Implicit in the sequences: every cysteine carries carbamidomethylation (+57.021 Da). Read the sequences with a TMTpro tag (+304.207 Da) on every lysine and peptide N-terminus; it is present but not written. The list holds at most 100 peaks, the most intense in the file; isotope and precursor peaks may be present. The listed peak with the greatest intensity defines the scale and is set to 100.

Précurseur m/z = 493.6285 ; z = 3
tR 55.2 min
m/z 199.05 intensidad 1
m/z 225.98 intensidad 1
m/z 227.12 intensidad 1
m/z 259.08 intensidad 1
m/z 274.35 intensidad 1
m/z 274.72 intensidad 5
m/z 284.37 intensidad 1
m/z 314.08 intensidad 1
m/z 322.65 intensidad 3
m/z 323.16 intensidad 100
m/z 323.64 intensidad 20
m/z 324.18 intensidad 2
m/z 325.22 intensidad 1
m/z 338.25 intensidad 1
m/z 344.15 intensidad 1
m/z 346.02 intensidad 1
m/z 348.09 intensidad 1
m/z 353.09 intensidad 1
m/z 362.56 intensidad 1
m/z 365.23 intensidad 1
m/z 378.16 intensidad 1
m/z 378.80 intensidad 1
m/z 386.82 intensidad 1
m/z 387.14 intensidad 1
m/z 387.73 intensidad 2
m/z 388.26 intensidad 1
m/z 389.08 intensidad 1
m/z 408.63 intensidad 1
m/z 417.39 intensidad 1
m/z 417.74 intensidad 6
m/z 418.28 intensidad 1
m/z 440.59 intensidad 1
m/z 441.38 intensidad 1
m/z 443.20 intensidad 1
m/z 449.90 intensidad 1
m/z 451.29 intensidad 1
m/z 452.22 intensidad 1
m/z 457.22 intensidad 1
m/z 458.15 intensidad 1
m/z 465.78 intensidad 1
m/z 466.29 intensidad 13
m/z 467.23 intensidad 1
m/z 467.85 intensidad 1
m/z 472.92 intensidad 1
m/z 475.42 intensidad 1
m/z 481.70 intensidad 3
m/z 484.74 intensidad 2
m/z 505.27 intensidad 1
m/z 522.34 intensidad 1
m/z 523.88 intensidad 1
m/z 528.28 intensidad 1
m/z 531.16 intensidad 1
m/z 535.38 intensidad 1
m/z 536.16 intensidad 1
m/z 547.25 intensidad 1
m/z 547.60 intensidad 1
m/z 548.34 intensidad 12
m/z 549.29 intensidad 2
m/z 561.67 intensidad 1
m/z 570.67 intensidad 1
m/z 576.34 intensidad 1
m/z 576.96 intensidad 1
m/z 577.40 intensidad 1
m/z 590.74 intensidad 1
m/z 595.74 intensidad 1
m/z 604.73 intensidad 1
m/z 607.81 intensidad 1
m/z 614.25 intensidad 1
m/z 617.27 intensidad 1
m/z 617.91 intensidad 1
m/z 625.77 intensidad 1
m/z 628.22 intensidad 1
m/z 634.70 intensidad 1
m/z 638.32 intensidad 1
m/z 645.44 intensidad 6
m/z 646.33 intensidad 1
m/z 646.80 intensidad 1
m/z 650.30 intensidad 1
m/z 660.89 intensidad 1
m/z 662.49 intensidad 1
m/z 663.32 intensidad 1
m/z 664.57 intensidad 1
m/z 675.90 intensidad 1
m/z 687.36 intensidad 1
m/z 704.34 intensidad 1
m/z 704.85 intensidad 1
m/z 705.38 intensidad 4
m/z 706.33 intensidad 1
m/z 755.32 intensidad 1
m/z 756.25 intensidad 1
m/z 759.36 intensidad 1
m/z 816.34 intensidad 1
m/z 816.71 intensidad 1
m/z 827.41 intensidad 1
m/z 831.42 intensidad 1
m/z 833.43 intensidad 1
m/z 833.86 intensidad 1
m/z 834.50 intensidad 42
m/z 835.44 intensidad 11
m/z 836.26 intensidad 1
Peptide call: LASEEPPK
Confidence: 99%
Competing matches: -
Elemental formula: C54[13C]14H113N11[15N]4O20; Precursor error: -0.0 ppm; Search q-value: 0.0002; Observed mass: 1477.864 Da; Stretches of unproven order: L1-E4, P7-K8
Ions assigned: 274.72 -> y2^2, 323.16 -> y3^2, 387.73 -> y4^2, 417.74 -> b5^2, 466.29 -> b6^2, 548.34 -> y2, 549.29 -> y2+i, 645.44 -> y3, 646.33 -> y3+i, 705.38 -> b4, 706.33 -> b4+i, 834.50 -> b5, 835.44 -> b5+i

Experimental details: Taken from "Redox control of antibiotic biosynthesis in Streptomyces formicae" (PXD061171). Source organism: Streptomyces formicae. Conditions of this sample: material: whole-cell biomass; medium: SFM agar; time: 5 days growth. Digestion enzyme: trypsin. The peptide ions were fragmented by CID; the mass spectrometer was Orbitrap Eclipse. Fragment m/z values are accurate only to about 0.5.